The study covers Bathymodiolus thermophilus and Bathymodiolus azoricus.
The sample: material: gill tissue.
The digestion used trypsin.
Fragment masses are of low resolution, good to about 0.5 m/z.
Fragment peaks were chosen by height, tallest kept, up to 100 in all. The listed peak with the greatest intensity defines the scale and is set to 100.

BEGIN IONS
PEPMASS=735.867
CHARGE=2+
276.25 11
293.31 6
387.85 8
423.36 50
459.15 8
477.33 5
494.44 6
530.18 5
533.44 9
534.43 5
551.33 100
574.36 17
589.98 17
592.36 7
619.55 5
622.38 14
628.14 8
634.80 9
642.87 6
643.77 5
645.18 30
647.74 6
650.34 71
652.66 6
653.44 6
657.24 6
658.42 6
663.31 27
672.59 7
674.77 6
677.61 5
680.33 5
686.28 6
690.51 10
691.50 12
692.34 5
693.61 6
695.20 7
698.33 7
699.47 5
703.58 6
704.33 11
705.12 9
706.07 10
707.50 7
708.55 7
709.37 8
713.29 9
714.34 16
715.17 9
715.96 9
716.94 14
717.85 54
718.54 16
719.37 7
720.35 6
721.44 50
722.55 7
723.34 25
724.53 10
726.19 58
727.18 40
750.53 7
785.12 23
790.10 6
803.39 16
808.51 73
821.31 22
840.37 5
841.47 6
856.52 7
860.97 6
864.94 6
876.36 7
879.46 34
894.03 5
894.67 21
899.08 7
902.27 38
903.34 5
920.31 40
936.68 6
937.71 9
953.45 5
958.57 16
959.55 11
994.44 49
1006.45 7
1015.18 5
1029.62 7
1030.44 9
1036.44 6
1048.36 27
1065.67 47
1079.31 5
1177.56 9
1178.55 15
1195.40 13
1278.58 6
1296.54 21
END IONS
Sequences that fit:
1. EYLADASAVQFTR: confident
PTMs: none | Elemental formula: C65H99N17O22 | Calculated mass: 1469.7151 Da | Cleavages seen: 11 of 12 | Neutral mass: 1469.719 Da
Peak annotations: 551.33 = y4; 808.51 = y7; 650.34 = y5; 721.44 = y6; 423.36 = y3; 994.44 = y9; 1065.67 = y10; 920.31 = b9; 879.46 = y8; 645.18 = b6-H2O; 1048.36 = b10; 663.31 = b6; 821.31 = b8; 1296.54 = b12; 589.98 = y11²⁺; 574.36 = b5-H2O; 803.39 = b8-H2O; 1178.55 = y11 or b11-NH3; 1195.40 = b11; 704.33 = y6-NH3; 276.25 = y2; 533.44 = y10²⁺; 1030.44 = b10-H2O; 1177.56 = b11-H2O; 459.15 = b4-H2O; 722.55 = y6 iso1; 592.36 = b5; 1278.58 = b12-H2O; 477.33 = b4